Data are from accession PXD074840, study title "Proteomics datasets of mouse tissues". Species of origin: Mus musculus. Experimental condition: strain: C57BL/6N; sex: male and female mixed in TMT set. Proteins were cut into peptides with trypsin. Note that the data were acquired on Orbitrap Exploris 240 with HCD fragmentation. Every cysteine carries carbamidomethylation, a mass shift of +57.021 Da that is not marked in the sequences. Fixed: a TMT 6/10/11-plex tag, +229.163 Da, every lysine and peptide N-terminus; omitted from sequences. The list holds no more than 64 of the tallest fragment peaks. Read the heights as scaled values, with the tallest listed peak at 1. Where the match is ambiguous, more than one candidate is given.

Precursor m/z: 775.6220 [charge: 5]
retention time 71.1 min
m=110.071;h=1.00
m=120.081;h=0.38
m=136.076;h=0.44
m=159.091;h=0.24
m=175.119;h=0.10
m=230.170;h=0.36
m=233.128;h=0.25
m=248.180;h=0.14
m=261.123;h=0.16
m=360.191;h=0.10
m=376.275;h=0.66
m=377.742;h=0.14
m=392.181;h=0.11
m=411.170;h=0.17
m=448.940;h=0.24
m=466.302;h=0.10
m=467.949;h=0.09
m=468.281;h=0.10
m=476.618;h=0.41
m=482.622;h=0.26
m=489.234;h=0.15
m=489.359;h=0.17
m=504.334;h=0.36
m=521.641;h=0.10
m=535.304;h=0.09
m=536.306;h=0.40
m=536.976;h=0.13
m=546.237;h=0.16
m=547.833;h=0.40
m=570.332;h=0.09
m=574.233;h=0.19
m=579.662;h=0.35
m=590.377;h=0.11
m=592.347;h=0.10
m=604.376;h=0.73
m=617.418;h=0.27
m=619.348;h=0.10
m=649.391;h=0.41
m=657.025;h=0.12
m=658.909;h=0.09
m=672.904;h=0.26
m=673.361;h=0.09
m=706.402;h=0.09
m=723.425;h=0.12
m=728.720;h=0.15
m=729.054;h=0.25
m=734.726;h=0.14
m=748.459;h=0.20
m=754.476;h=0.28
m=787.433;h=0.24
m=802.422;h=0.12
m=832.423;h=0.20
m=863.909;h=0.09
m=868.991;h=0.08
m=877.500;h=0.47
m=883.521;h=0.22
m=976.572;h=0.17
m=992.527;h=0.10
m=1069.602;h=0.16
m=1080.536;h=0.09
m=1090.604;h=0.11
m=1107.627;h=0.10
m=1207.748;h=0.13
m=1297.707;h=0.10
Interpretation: KGLSSYLHTYQYSNTVYLDLWEHLQK
P(correct): 99%
Chemical formula: C172[13C]12H276N39[15N]3O49
Theoretical neutral mass: 3873.0710 Da
Bonds covered: 16 of 25
Protein: Aminopeptidase N (Anpep, P97449)
Position in protein: 497-522
Stretches of unproven order: K1-S5, Y12-T15, Y17-L18, D19-L20
Fragment annotation:
mz,ion
376.275,y1
504.334,y2
617.418,y3
754.476,y4
377.742,y4 2+
883.521,y5
1069.602,y6
535.304,y6 2+
1297.707,y8
787.433,y10 2+
466.302,b5 2+
547.833,b6 2+
1207.748,b7
604.376,b7 2+
672.904,b8 2+
448.940,b8 3+
723.425,b9 2+
482.622,b9 3+
536.976,b10 3+
868.991,b11 2+
579.662,b11 3+
734.726,b15 3+
392.181,internal-YLD
110.071,H immonium
136.076,Y immonium
159.091,W immonium
230.170,tag ion